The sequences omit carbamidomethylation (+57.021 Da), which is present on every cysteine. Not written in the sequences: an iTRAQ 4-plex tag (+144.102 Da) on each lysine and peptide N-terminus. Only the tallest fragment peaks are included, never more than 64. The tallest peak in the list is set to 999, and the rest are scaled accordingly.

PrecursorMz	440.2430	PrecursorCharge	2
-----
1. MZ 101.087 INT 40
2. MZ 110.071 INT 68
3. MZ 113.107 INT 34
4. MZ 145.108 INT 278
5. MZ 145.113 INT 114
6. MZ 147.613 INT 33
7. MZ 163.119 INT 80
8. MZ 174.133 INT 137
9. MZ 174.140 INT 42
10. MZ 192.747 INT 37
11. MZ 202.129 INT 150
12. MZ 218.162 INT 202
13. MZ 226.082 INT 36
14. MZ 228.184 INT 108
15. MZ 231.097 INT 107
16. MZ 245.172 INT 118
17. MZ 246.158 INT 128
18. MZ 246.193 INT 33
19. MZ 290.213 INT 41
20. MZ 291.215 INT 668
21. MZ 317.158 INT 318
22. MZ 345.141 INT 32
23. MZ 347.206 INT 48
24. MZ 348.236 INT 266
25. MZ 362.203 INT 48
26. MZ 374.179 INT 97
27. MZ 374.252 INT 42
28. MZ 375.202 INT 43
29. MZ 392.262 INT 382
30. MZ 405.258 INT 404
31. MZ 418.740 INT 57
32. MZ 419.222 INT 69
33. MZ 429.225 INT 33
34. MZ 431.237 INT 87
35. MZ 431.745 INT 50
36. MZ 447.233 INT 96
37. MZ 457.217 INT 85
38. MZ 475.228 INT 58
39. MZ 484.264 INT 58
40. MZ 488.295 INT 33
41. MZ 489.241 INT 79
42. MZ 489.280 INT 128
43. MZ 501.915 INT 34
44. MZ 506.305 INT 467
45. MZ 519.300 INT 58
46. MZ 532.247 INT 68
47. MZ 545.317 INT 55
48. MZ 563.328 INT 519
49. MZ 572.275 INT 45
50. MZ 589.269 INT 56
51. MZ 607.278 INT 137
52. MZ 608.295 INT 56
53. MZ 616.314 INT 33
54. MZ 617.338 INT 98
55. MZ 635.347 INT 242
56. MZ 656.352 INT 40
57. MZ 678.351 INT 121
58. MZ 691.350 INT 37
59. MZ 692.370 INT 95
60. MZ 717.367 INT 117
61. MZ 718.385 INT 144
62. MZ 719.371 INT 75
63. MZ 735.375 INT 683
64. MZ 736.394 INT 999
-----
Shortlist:
- GDGTGGK (confidence 0.99)
Theoretical neutral mass: 878.4701 Da; Share of listed intensity explained: 45%; Cleavages seen: 6 of 6; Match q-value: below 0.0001
What each peak is:
-----
1. MZ 101.087 INT 40 (unknown)
2. MZ 110.071 INT 68 (unknown)
3. MZ 113.107 INT 34 (unknown)
4. MZ 145.108 INT 278 (cleaved tag)
5. MZ 145.113 INT 114 (unknown)
6. MZ 147.613 INT 33 (unknown)
7. MZ 163.119 INT 80 (unknown)
8. MZ 174.133 INT 137 (a1)
9. MZ 174.140 INT 42 (unknown)
10. MZ 192.747 INT 37 (unknown)
11. MZ 202.129 INT 150 (b1)
12. MZ 218.162 INT 202 (unknown)
13. MZ 226.082 INT 36 (unknown)
14. MZ 228.184 INT 108 (unknown)
15. MZ 231.097 INT 107 (unknown)
16. MZ 245.172 INT 118 (unknown)
17. MZ 246.158 INT 128 (unknown)
18. MZ 246.193 INT 33 (unknown)
19. MZ 290.213 INT 41 (unknown)
20. MZ 291.215 INT 668 (y1)
21. MZ 317.158 INT 318 (b2)
22. MZ 345.141 INT 32 (unknown)
23. MZ 347.206 INT 48 (unknown)
24. MZ 348.236 INT 266 (y2)
25. MZ 362.203 INT 48 (unknown)
26. MZ 374.179 INT 97 (b3)
27. MZ 374.252 INT 42 (unknown)
28. MZ 375.202 INT 43 (unknown)
29. MZ 392.262 INT 382 (unknown)
30. MZ 405.258 INT 404 (y3)
31. MZ 418.740 INT 57 (unknown)
32. MZ 419.222 INT 69 (unknown)
33. MZ 429.225 INT 33 (unknown)
34. MZ 431.237 INT 87 (precursor-H2O 2+)
35. MZ 431.745 INT 50 (unknown)
36. MZ 447.233 INT 96 (a4)
37. MZ 457.217 INT 85 (b4-H2O)
38. MZ 475.228 INT 58 (b4)
39. MZ 484.264 INT 58 (unknown)
40. MZ 488.295 INT 33 (y4-H2O)
41. MZ 489.241 INT 79 (unknown)
42. MZ 489.280 INT 128 (y4-NH3)
43. MZ 501.915 INT 34 (unknown)
44. MZ 506.305 INT 467 (y4)
45. MZ 519.300 INT 58 (unknown)
46. MZ 532.247 INT 68 (b5)
47. MZ 545.317 INT 55 (y5-H2O)
48. MZ 563.328 INT 519 (y5)
49. MZ 572.275 INT 45 (unknown)
50. MZ 589.269 INT 56 (b6)
51. MZ 607.278 INT 137 (unknown)
52. MZ 608.295 INT 56 (unknown)
53. MZ 616.314 INT 33 (unknown)
54. MZ 617.338 INT 98 (unknown)
55. MZ 635.347 INT 242 (unknown)
56. MZ 656.352 INT 40 (unknown)
57. MZ 678.351 INT 121 (y6)
58. MZ 691.350 INT 37 (unknown)
59. MZ 692.370 INT 95 (unknown)
60. MZ 717.367 INT 117 (unknown)
61. MZ 718.385 INT 144 (unknown)
62. MZ 719.371 INT 75 (unknown)
63. MZ 735.375 INT 683 (unknown)
64. MZ 736.394 INT 999 (unknown)
-----

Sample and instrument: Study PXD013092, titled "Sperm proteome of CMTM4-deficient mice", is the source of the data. The sample was sourced from Mus musculus. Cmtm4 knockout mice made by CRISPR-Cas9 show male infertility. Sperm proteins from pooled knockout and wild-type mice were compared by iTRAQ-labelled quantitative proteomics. Sample details: material: sperm; itraq mix: Cmtm4 knockout and wild type. Proteolysis: trypsin. Instrument for these spectra: Q Exactive.